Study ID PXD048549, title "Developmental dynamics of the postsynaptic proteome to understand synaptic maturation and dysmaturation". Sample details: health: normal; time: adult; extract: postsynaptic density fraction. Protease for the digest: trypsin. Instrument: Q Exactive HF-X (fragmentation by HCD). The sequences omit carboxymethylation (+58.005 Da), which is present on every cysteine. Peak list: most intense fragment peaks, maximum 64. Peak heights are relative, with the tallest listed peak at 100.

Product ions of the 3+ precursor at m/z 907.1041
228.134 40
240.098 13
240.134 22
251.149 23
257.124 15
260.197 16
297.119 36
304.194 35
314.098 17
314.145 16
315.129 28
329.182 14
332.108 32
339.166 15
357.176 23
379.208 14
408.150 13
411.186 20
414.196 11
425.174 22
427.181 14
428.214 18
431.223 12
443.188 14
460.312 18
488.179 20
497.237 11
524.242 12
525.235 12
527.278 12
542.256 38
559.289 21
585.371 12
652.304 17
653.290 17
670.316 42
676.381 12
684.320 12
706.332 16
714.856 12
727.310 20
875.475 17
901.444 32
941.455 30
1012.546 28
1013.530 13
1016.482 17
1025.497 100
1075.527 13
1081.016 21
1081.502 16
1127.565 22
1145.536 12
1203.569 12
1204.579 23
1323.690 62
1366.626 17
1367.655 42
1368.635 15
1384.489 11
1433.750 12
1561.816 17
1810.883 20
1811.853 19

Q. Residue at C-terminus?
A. The residue is lysine (K).

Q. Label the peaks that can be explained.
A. 260.20 -> y2 | 460.31 -> y4 | 676.38 -> y6 | 875.48 -> y8 | 1012.55 -> y9 | 1127.57 -> y10 | 1323.69 -> y12 | 941.46 -> y17^2+ | 1025.50 -> y19^2+ | 228.13 -> b3 | 357.18 -> b4 | 414.20 -> b5 | 542.26 -> b6 | 670.32 -> b7 | 1433.75 -> y13-H2O | 1081.02 -> y20-NH3^2+ | 339.17 -> b4-H2O | 524.24 -> b6-H2O | 525.24 -> b6-NH3 | 652.30 -> b7-H2O | 653.29 -> b7-NH3 | 329.18 -> a4 | 240.13 -> internal PAA | 257.12 -> internal QQ | 297.12 -> internal EGQ-H2O | 314.15 -> internal GQQ | 315.13 -> internal EGQ | 443.19 -> internal EGQQ | 488.18 -> internal PTCQ

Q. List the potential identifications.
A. AGVEGQQPAAPTCQPVDHAQSESLLK (99%)

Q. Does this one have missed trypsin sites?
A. No missed cleavages.

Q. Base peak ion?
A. For m/z 1025.497, the assignment is y19^2+: the last 19 residues (PAAPTCQPVDHAQSESLLK), charge 2+.